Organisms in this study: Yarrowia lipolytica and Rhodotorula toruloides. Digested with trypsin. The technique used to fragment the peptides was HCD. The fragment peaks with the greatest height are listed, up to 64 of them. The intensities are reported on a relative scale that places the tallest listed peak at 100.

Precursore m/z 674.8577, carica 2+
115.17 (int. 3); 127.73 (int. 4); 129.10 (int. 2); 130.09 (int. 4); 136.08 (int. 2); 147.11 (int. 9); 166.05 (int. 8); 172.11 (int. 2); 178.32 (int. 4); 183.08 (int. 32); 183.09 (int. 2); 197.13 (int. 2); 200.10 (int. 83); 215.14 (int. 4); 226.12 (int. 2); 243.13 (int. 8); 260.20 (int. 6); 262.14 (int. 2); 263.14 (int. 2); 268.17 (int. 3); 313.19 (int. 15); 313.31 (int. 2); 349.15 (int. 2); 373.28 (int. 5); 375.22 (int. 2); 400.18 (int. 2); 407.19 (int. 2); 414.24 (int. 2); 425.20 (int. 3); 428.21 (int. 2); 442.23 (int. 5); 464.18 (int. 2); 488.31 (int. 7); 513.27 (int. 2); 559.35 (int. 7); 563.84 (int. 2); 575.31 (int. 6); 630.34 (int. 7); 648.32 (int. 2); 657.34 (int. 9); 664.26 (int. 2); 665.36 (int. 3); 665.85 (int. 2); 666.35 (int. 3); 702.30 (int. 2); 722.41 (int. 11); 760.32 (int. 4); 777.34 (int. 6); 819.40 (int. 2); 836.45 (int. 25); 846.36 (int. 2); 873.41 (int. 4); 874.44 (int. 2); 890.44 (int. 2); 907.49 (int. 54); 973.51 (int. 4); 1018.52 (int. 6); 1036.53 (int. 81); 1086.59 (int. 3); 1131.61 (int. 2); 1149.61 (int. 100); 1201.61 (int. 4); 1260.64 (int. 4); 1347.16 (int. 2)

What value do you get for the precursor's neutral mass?
1347.701 Da = 2 × (m/z − 1.00728).

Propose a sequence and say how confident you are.
AQIEANYADIIK
Confidence in the match: 0.99
Alternatives: none found

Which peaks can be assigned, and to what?
y1-H2O at 129.10; y1-NH3 at 130.09; Y immonium at 136.08; y1 at 147.11; a2 at 172.11; b2-NH3 at 183.08; b2 at 200.10; int. IE-CO at 215.14; int. IE at 243.13; y2 at 260.20; b3 at 313.19; int. ANY at 349.15; y3 at 373.28; a4 at 414.24; b4-NH3 at 425.20; b4 at 442.23; int. NYAD at 464.18; y4 at 488.31; b5 at 513.27; y5 at 559.35; y10(2+) at 575.31; y11-H2O(2+) at 630.34; p-NH3(2+) at 666.35; y6 at 722.41; y7 at 836.45; y8 at 907.49; y9-H2O at 1018.52; y9 at 1036.53; y10-H2O at 1131.61; y10 at 1149.61; y11-NH3 at 1260.64

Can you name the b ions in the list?
b2, b3, b4 and b5.